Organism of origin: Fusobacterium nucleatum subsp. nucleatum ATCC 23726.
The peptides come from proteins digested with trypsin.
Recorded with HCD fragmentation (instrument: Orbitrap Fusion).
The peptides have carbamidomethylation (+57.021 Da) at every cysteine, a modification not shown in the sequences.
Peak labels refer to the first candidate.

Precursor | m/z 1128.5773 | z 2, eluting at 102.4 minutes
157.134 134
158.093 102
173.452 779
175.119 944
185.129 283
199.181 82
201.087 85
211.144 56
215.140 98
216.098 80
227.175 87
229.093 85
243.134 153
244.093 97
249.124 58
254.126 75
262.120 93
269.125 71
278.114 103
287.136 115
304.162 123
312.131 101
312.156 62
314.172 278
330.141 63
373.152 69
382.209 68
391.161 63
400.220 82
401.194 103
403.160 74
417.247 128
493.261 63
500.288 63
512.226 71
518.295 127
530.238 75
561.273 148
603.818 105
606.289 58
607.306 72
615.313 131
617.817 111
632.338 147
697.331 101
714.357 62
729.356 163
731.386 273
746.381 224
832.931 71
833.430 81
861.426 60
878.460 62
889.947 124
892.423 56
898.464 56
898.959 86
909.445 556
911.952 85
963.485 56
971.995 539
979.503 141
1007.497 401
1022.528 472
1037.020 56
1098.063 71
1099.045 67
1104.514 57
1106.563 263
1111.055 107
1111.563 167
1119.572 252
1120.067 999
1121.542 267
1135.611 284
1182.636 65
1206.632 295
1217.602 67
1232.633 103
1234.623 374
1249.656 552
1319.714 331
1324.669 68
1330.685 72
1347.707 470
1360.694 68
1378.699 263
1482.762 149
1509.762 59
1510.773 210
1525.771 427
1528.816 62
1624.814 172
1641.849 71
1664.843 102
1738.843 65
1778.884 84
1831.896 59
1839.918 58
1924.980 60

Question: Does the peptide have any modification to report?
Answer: None.

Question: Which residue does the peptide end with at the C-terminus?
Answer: Residue: arginine (R).

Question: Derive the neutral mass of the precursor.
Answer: 2255.140 Da, i.e. (m/z − 1.00728) × 2.

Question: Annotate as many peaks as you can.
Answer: 175.119 = y1, 304.162 = y2, 417.247 = y3, 518.295 = y4, 632.338 = y5, 746.381 = y6, 909.445 = y7, 1022.528 = y8, 1135.611 = y9, 1249.656 = y10, 1378.699 = y11, 1525.771 = y12, 898.464 = y14 2+, 971.995 = y15 2+, 185.129 = b2, 314.172 = b3, 731.386 = b6, 878.460 = b7, 1007.497 = b8, 1121.542 = b9, 561.273 = b9 2+, 1234.623 = b10, 617.817 = b10 2+, 1347.707 = b11, 1510.773 = b12, 1624.814 = b13, 1839.918 = b15, 158.093 = y1-NH3, 287.136 = y2-NH3, 400.220 = y3-NH3, 500.288 = y4-H2O, 615.313 = y5-NH3, 729.356 = y6-NH3, 892.423 = y7-NH3, 1232.633 = y10-NH3, 1360.694 = y11-H2O, 1664.843 = y13-NH3, 832.931 = y13-NH3 2+, 1778.884 = y14-NH3, 889.947 = y14-NH3 2+, 1924.980 = y15-H2O, 963.485 = y15-NH3 2+, 714.357 = b6-NH3, 861.426 = b7-NH3, 1104.514 = b9-NH3, 1217.602 = b10-NH3, 1330.685 = b11-NH3, 911.952 = b15-NH3 2+, 157.134 = a2, 979.503 = a8, 1206.632 = a10, 1319.714 = a11, 1119.572 = precursor-H2O 2+, 1120.067 = precursor-NH3 2+, 199.181 = int. II-CO, 201.087 = int. AE, 215.140 = int. TL, 216.098 = int. NT, 227.175 = int. II, 229.093 = int. NN, 243.134 = int. LE, 244.093 = int. EN, 262.120 = int. FN, 278.114 = int. YN, 312.131 = int. NNT-H2O, 330.141 = int. NNT, 373.152 = int. EFN-H2O, 391.161 = int. EFN, 833.430 = y13-NH3 2+ isotope, 898.959 = y14 2+ isotope

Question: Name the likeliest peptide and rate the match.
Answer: LAEFNRFENIIYNNTLER
Assignment confidence: almost certain, 99%

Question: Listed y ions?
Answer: y1, y2, y3, y4, y5, y6, y7, y8, y9, y10, y11, y12, y14 and y15.